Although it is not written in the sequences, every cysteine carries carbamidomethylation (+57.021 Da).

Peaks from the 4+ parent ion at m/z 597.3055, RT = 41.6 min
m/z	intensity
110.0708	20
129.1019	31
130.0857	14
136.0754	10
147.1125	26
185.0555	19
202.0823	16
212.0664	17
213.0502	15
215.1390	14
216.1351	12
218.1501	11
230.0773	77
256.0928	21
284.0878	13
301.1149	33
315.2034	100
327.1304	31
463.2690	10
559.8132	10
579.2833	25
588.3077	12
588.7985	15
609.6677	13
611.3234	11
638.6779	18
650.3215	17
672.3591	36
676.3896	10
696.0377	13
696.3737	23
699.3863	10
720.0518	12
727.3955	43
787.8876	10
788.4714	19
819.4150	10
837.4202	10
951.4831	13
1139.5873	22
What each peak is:
- 110.0708: immonium H
- 129.1019: y1-H2O
- 130.0857: y1-NH3
- 147.1125: y1
- 202.0823: a2
- 212.0664: b2-H2O
- 213.0502: b2-NH3
- 216.1351: int SK
- 218.1501: y2
- 230.0773: b2
- 284.0878: b3-NH3
- 301.1149: b3
- 315.2034: y3
- 463.2690: y9(2+)
- 609.6677: y19(3+)
- 638.6779: y20(3+)
- 672.3591: y21(3+)
- 696.0377: y22(3+)
- 696.3737: y22(3+) iso1
- 727.3955: y15(2+)
- 788.4714: y8
ID: DNAATSGTSKPSGSLSHGAFVVPAK, 90%
Chemical formula: C102H164N30O36
Mass error: +0.2 ppm
Intensity explained: 67%
Bond coverage: 11 of 24
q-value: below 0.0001
Species: Toxoplasma gondii
Measured neutral mass: 2385.193 Da

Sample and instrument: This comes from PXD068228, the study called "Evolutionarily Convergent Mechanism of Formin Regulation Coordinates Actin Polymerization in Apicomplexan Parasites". Taxonomy: Toxoplasma gondii ME49. The sample: strain: ME49; extract: in-gel tryptic digest. The proteins had been digested by trypsin. Data acquired on Orbitrap Eclipse.